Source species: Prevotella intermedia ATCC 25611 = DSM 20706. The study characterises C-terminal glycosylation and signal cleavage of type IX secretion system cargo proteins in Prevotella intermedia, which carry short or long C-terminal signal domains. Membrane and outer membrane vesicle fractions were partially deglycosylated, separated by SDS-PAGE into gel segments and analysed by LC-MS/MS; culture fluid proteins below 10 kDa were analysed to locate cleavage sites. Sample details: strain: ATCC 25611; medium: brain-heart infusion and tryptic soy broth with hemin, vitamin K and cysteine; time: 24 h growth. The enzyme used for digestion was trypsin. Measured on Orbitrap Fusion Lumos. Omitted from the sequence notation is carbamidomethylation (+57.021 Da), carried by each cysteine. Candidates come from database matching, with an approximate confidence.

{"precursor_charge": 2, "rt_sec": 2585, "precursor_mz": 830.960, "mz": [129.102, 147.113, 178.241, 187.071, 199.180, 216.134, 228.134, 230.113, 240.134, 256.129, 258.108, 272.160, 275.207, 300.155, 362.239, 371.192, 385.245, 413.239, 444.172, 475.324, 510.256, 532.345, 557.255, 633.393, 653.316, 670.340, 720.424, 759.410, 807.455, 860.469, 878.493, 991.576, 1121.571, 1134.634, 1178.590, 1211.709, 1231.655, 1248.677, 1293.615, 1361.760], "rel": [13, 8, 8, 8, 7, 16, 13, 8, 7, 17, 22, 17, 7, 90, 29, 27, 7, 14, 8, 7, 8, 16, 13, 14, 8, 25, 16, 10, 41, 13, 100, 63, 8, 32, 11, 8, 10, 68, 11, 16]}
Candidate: ADIINE[Methyl]IASSTGISKK
How sure: 0.90
Bonds covered: 14 of 15; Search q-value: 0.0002; Precursor neutral mass: 1659.905 Da; Stretches of unproven order: A1-D2
Annotated peaks:
- y1-18, 129.10
- y1, 147.11
- b2, 187.07
- int. SK, 216.13
- int. IN, 228.13
- int. NE[Methyl]-28, 230.11
- int. NE[Methyl], 258.11
- a3, 272.16
- y2, 275.21
- b3, 300.16
- y3, 362.24
- int. INE[Methyl], 371.19
- a4, 385.25
- b4, 413.24
- y4, 475.32
- b5-17, 510.26
- y5, 532.35
- y6, 633.39
- b6-17, 653.32
- b6, 670.34
- y7, 720.42
- y8, 807.46
- y9, 878.49
- y10, 991.58
- y11, 1134.63
- y12-17, 1231.66
- y12, 1248.68
- y13, 1361.76